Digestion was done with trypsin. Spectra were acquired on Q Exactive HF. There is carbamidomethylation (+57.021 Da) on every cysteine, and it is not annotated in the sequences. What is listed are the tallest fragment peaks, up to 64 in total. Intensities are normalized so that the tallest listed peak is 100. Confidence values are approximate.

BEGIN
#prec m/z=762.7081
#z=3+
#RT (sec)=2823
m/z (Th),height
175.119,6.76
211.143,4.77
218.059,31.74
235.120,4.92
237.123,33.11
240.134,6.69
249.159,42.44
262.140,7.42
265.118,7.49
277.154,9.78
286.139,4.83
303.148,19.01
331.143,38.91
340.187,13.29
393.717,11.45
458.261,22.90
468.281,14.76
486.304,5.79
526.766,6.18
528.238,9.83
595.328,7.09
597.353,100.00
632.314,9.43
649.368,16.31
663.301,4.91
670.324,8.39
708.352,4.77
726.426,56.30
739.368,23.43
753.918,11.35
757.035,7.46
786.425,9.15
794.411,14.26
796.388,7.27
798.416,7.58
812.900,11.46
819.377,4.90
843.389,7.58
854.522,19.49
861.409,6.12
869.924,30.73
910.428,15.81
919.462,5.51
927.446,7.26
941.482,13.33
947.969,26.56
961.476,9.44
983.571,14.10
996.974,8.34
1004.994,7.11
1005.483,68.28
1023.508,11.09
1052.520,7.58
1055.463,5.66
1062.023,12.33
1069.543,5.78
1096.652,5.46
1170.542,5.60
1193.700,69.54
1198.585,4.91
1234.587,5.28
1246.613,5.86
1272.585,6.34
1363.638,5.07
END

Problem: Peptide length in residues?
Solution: Number of residues: 19.

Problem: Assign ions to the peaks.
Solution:
175.119,y1 +R
486.304,y4 +ITP
649.368,y5 +Y
786.425,y6 +H
393.717,y6++
1052.520,y8 +EH
526.766,y8++
739.368,y12++
812.900,y13++ +F
869.924,y14++ +N
919.462,y15++ +V
947.969,y16++ +G
632.314,y16+++
1005.483,y17++ +N(+0.98)
1062.023,y18++ +L
708.352,y18+++
277.154,b2 +YL
1234.587,b11
1363.638,b12 +E
819.377,b14++ +HH
861.409,y14-NH3++
996.974,y17-NH3++
249.159,a2
757.035,precursor-NH3+++
286.139,int. LN(+0.98)G

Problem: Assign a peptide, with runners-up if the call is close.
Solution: YLN(+0.98)GVNFPGRDEHHYITPR, 0.98